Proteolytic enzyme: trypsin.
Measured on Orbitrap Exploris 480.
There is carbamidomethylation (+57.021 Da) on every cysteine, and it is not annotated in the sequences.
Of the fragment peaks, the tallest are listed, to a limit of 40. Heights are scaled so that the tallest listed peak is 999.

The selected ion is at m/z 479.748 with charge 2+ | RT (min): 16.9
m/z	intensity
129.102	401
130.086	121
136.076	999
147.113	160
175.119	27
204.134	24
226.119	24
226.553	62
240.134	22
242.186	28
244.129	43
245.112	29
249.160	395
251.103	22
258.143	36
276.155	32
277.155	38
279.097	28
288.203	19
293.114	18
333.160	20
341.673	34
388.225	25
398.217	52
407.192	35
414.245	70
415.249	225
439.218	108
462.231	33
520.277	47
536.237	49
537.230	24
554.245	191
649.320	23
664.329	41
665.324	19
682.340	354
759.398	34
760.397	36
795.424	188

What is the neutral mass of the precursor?
Applying (m/z − 1.00728) × 2 yields 957.481 Da.

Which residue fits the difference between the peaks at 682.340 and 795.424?
Spacing 113.084 -> leucine or isoleucine (L/I), residue mass 113.084.

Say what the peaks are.
* 147.11 = y1 +K
* 276.16 = y2 +E
* 439.22 = y3 +Y
* 554.25 = y4 +D
* 682.34 = y5 +K
* 341.67 = y5^2
* 795.42 = y6 +L
* 398.22 = y6^2
* 277.16 = b2 +YL
* 520.28 = b4 +KD
* 129.10 = y1-H2O
* 130.09 = y1-NH3
* 258.14 = y2-H2O
* 536.24 = y4-H2O
* 664.33 = y5-H2O
* 333.16 = y5-NH3^2
* 388.23 = b3-NH3
* 665.32 = b5-H2O
* 249.16 = a2
* 242.19 = internal-LK
* 244.13 = internal-KD
* 251.10 = internal-DY-CO
* 279.10 = internal-DY
* 293.11 = internal-YE
* 407.19 = internal-KDY
* 136.08 = imm(Y)

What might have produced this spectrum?
YLKDYEK
Chance of being right: 99%
Alternative assignments: none

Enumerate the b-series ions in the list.
b2 and b4.

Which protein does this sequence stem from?
Spermidine/putrescine-binding periplasmic protein (Ferpe_1698, H9UE12), residues 142 to 148.